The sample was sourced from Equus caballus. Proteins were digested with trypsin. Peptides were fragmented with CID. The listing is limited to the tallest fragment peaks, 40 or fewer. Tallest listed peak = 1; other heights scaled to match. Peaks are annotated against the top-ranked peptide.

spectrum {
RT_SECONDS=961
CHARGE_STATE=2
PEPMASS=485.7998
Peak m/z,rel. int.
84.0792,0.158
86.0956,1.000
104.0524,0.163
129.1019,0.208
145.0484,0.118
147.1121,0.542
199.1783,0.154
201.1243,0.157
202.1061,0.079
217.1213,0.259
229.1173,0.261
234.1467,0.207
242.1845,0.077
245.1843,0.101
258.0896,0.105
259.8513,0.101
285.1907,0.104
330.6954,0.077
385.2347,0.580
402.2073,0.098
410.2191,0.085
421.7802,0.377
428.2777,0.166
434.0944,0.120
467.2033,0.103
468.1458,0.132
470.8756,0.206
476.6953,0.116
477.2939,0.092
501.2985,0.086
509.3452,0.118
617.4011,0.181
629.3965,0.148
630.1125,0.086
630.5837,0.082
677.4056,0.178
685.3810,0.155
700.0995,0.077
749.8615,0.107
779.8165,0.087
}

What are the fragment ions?
m/z 147.1121: y1 +K
m/z 234.1467: y2 +S
m/z 501.2985: y5 +GPL
m/z 629.3965: y6 +K
m/z 229.1173: b2 +DL
m/z 129.1019: y1-H2O
m/z 201.1243: a2
m/z 84.0792: K-NH3 immonium
m/z 86.0956: L/I immonium

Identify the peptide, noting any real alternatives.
{"DLIKGPLSK": "98%"}

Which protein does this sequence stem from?
Coiled-coil domain containing 105 (CCDC105, A0A3Q2HKU9), residues 426 to 434.

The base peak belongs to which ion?
m/z: 86.0956 | Ion: L/I immonium | Description: the immonium ion of leucine or isoleucine

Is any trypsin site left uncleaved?
1 missed, following K4.

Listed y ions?
y1, y2, y5 and y6.